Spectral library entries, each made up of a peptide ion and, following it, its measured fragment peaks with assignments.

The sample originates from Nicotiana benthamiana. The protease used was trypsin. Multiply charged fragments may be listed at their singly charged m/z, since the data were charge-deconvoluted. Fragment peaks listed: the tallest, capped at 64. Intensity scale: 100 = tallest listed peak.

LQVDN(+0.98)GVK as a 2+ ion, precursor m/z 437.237
(632.33 100)(y6) (131.12 49) (418.23 44)(y4) (242.15 40)(b2) (743.36 38)(y7-NH3) (303.20 36)(y3)
(533.26 27)(y5) (225.12 18)(b2-NH3) (760.38 17)(y7) (147.11 15)(y1) (742.37 13)(y7-H2O) (129.10 10)(y1-H2O)
(208.10 9) (614.31 8)(y6-H2O) (183.11 7) (136.08 6) (130.09 6)(y1-NH3) (246.18 5)(y2)
(458.22 4) (387.15 4)(internal VDN(+0.98)G) (400.22 4)(y4-H2O) (211.11 4) (175.12 4) (214.16 3)(a2)
(401.20 3)(y4-NH3) (486.22 3) (515.25 2)(y5-H2O) (272.12 2)(internal N(+0.98)GV) (101.07 2)(immonium Q) (369.14 2)
(197.13 2) (725.35 2) (288.08 2)(internal DN(+0.98)G) (440.18 2) (372.22 2) (440.21 2)
(187.14 1) (359.16 1) (120.08 1) (228.13 1)(internal QV) (288.20 1) (213.09 1)
(201.12 1) (341.15 1) (207.11 1) (301.79 1) (102.06 1) (551.25 1)
(147.08 1) (200.14 1)(internal QV-CO) (110.07 1) (702.69 1) (498.18 1) (326.14 1)
(105.07 1) (173.13 1) (195.08 1) (244.13 1) (215.14 1)
Estimated confidence: 99%